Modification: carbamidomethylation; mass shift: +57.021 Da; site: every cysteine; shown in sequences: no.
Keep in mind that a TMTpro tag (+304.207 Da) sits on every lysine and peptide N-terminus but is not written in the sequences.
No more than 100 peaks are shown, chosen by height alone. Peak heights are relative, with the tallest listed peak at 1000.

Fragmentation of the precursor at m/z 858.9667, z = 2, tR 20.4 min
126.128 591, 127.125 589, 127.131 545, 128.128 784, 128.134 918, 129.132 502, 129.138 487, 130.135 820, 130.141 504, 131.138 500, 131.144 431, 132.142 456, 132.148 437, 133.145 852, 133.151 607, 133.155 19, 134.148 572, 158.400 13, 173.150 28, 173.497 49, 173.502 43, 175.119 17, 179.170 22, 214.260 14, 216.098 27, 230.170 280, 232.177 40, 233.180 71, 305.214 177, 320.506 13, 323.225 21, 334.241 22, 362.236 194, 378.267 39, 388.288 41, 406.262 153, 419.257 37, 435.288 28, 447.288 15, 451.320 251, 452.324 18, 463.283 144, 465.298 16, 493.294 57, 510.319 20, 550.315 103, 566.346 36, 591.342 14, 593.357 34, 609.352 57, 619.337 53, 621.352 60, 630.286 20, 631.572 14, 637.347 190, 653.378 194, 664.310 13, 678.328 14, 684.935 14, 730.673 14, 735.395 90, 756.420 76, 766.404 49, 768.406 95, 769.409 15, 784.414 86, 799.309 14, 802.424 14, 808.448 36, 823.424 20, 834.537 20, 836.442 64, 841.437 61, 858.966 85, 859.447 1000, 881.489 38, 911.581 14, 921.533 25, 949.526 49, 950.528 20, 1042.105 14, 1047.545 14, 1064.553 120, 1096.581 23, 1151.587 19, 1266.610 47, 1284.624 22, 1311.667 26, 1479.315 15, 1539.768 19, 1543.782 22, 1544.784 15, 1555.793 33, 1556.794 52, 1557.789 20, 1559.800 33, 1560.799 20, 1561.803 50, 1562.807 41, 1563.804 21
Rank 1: TSQNTLDSDK
Posterior probability: 0.99
Mods: only the fixed ones | Molecular formula: C59[13C]14H123N15[15N]4O27 | Calculated monoisotopic mass: 1715.9187 Da | Precursor mass error: +0.1 ppm | Intensity explained: 77% | Bonds covered: 9 of 9 | From protein: Triple functional domain protein (Trio, F1M0Z1) | Protein positions: 1644-1653 | Taxon: Rattus norvegicus | Measured neutral mass: 1715.919 Da | Residues whose order the peaks leave open: none
Peak labels:
m/z 126.128: reporter
m/z 127.125: reporter
m/z 127.131: reporter
m/z 128.128: reporter
m/z 128.134: reporter
m/z 129.132: reporter
m/z 129.138: reporter
m/z 130.135: reporter
m/z 130.141: reporter
m/z 131.138: reporter
m/z 131.144: reporter
m/z 132.142: reporter
m/z 132.148: reporter
m/z 133.145: reporter
m/z 133.151: reporter
m/z 133.155: reporter
m/z 134.148: reporter
m/z 305.214: cleaved tag
m/z 378.267: a1
m/z 406.262: b1
m/z 451.320: y1
m/z 452.324: y1 iso1
m/z 465.298: a2
m/z 493.294: b2
m/z 566.346: y2
m/z 593.357: a3
m/z 621.352: b3
m/z 653.378: y3
m/z 735.395: b4
m/z 768.406: y4
m/z 769.409: y4 iso1
m/z 808.448: a5
m/z 836.442: b5
m/z 858.966: precursor++
m/z 881.489: y5
m/z 921.533: a6
m/z 949.526: b6
m/z 950.528: b6 iso1
m/z 1064.553: b7
m/z 1096.581: y7
m/z 1151.587: b8
m/z 1266.610: b9
m/z 1311.667: y9

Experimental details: The material is from Rattus norvegicus. Proteolytic enzyme: trypsin. Run on Orbitrap Fusion, fragmented with HCD.